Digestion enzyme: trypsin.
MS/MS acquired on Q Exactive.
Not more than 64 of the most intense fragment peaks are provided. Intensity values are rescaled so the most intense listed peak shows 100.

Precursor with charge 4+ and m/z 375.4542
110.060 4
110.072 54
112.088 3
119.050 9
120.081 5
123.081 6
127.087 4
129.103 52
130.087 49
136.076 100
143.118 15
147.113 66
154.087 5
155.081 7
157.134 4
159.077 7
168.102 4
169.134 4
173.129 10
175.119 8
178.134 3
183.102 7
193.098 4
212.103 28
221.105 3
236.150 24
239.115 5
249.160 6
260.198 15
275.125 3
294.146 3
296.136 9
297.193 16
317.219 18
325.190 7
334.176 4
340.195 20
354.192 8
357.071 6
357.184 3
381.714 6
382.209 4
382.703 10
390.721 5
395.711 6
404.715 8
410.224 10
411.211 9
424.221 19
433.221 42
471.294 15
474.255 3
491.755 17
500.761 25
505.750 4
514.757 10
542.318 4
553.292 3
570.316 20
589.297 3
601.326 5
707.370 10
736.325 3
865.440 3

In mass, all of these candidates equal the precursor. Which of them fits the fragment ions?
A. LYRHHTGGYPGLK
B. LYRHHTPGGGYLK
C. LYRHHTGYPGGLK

Option C.

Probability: 99%
Annotation: 110.07 immonium H; 112.09 immonium R-NH3; 127.09 PG-CO internal; 129.10 y1-H2O+; 130.09 y1-NH3+; 136.08 immonium Y; 147.11 y1+; 155.08 PG internal; 159.08 TG internal; 212.10 PGG internal; 221.11 HT-H2O internal; 236.15 y5++; 239.12 HT internal; 249.16 a2+; 260.20 y2+; 275.13 HH internal; 296.14 HTG internal; 317.22 y3+; 325.19 PGGL internal; 354.19 b5++; 395.71 b6-H2O++; 404.72 b6++; 424.22 b7-H2O++; 433.22 b7++; 471.29 y5+; 505.75 b8-H2O++; 514.76 b8++; 542.32 a4+; 553.29 b4-NH3+; 570.32 b4+; 707.37 b5+; 865.44 b7+